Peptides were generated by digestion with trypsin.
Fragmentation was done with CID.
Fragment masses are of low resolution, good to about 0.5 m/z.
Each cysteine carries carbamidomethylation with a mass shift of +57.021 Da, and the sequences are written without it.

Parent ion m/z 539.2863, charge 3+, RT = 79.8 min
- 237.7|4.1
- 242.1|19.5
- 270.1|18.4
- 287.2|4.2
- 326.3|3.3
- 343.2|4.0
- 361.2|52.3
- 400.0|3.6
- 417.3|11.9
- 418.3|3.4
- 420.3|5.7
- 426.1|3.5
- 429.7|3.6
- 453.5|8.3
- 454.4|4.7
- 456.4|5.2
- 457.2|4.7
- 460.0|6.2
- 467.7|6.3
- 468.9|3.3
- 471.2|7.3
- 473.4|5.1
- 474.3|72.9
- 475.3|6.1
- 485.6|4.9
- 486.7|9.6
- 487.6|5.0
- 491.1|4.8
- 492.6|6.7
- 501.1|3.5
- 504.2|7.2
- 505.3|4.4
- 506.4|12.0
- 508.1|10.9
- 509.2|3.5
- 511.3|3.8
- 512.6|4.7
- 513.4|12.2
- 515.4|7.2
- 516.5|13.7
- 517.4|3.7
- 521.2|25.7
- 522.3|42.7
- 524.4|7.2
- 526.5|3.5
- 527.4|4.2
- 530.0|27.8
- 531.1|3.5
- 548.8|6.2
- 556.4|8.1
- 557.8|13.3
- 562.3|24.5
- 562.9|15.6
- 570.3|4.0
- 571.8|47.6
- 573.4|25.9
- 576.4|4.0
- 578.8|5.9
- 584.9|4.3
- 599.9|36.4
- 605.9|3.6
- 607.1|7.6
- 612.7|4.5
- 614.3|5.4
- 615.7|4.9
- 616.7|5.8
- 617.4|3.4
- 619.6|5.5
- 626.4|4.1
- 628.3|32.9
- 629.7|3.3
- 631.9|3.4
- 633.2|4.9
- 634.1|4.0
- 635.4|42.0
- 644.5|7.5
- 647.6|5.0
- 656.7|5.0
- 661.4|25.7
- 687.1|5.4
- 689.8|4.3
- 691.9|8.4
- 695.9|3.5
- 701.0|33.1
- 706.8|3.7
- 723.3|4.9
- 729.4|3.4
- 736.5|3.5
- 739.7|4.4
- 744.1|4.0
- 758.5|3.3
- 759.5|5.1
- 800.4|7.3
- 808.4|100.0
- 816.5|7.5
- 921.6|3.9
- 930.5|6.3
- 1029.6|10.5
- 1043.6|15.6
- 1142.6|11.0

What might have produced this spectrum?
{"VSHLSYIGDAVIGER": "99%"}

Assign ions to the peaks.
474.3 (y4), 361.2 (y3), 571.8 (b11²⁺), 522.3 (b10²⁺), 628.3 (b12²⁺), 573.4 (y5), 1043.6 (b10), 562.9 (b11-H2O²⁺), 513.4 (b10-H2O²⁺), 506.4 (y14³⁺ or b5-H2O), 1142.6 (b11), 486.7 (b9²⁺), 556.4 (y5-NH3), 816.5 (y8), 644.5 (y6), 800.4 (b7), 524.4 (b5), 475.3 (y4 13C), 626.4 (y6-H2O), 343.2 (y3-H2O)

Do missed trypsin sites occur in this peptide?
Missed sites: 0.

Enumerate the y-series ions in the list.
y3, y4, y5, y6 and y8.

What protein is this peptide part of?
Bifunctional protein GlmU (glmU, Q99WA4), residues 360 to 374.